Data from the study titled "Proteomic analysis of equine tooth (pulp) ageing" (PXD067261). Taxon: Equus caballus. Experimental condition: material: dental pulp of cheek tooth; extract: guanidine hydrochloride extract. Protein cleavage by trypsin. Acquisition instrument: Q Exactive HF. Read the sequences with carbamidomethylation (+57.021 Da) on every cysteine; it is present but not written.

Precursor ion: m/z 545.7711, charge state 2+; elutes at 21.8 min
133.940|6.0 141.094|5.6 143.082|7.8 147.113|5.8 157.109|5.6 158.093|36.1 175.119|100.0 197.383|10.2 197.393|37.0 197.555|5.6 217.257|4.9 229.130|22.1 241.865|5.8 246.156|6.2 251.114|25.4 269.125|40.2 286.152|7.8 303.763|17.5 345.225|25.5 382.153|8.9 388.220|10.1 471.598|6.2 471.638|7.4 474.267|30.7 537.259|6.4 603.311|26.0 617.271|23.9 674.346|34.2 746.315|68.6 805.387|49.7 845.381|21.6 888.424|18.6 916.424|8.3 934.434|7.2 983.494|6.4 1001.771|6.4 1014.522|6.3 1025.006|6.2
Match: ERMAEEVAR (99%)
Formula: C43H75N15O16S
Theoretical neutral mass: 1089.5237 Da
Precursor error: +3.6 ppm
Bonds covered: 7 of 8
What each peak is: y1 175.119, b6 746.315, y7 805.387, b2-NH3 269.125, y1-NH3 158.093, y6 674.346, y4 474.267, y5 603.311, y3 345.225, b5 617.271, y2-NH3 229.130, b7 845.381, a8 888.424, b8 916.424, b2 286.152, p-NH3++ 537.259, y2 246.156, y1-H2O 157.109